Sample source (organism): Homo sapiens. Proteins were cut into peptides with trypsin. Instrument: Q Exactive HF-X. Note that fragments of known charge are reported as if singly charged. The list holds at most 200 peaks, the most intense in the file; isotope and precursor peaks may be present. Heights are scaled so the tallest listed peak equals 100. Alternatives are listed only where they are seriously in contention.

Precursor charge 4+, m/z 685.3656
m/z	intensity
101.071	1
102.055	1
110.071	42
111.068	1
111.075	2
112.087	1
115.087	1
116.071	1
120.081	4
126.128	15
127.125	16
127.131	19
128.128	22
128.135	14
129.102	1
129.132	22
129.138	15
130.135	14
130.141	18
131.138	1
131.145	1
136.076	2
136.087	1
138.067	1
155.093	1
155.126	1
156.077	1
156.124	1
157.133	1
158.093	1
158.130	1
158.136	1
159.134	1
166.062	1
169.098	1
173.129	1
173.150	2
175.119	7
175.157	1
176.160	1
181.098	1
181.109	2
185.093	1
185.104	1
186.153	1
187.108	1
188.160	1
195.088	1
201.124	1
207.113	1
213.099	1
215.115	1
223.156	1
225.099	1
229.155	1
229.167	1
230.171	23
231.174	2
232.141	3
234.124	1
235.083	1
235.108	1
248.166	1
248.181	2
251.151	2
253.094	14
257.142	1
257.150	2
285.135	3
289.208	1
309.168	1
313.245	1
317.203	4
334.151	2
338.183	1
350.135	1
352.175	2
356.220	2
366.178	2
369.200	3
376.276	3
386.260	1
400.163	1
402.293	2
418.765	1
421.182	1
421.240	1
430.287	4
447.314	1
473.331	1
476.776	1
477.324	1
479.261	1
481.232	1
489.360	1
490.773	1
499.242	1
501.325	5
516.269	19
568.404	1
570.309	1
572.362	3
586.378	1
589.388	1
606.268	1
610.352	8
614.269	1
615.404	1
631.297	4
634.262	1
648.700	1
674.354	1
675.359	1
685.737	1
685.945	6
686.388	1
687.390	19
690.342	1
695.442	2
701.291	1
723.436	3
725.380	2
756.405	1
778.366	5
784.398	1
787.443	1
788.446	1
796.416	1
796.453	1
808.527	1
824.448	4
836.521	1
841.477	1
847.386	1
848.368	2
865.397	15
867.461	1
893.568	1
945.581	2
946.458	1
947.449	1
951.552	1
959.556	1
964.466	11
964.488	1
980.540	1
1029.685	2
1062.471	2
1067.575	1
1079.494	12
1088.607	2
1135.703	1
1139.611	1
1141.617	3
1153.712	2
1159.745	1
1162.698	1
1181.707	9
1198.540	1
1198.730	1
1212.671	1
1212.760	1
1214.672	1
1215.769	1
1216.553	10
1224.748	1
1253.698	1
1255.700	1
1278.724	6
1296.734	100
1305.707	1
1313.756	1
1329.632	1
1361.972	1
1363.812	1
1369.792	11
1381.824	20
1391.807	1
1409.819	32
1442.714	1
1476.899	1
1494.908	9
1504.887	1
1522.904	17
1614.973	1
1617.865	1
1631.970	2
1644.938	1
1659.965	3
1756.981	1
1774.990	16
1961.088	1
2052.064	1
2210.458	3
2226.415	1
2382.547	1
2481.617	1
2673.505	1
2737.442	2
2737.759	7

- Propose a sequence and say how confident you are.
  (tmt)-SIAADHK(tmt)DLIHDVSFDFHGR - 99%

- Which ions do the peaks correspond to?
  y1	175.119
y2	232.141
y3	369.200
y3^2+	185.104
y4	516.269
y5	631.297
y6	778.366
y7	865.397
y8	964.466
y9	1079.494
y10	1216.553
y11	1329.632
y12	1442.714
y15	2052.064
b1	317.203
b2	430.287
b3	501.325
b4	572.362
b5	687.390
b6	824.448
b7	1181.707
b8	1296.734
b9	1409.819
b10	1522.904
b11	1659.965
b12	1774.990
b14	1961.088
y1-NH3	158.093
y2-NH3	215.115
y3-NH3	352.175
y4-NH3	499.242
y5-NH3	614.269
y7-H2O	847.386
y7-NH3	848.368
y8-H2O	946.458
y9-NH3	1062.471
y10-H2O	1198.540
b8-H2O	1278.724
b9-H2O	1391.807
b10-H2O	1504.887
b12-H2O	1756.981
a1	289.208
a2	402.293
a3	473.331
a6	796.453
a7	1153.712
a9	1381.824
a10	1494.908
a11	1631.970
internal VS-H2O	169.098
internal VS	187.108
internal HG	195.088
internal SF-CO	207.113
internal IH-CO	223.156
internal DH-CO	225.099
internal SF	235.108
internal IH	251.151
internal DH	253.094
internal FH-CO	257.142
internal FH	285.135
internal SFD	350.135
internal IHD	366.178
internal DFH	400.163
internal DLIH	479.261
internal K(tmt)DL	586.378
internal DHK(tmt)	610.352
internal HK(tmt)DL	723.436
internal DHK(tmt)D	725.380
Imm-H	110.071
Imm-R-NH3	112.087
Imm-F	120.081
tag ion	230.171
reporter	126.128
reporter	127.125
reporter	127.131
reporter	128.128
reporter	128.135
reporter	129.132
reporter	129.138
reporter	130.135
reporter	130.141
reporter	131.138
reporter	131.145
Imm-H isotope	111.075
tag ion isotope	231.174

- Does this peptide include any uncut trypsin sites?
  The number of missed sites is 1: after K7.

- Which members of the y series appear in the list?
  y1, y2, y3, y4, y5, y6, y7, y8, y9, y10, y11, y12 and y15.

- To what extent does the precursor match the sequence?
  Theoretical m/z = 685.3658, thus error = -0.3 ppm.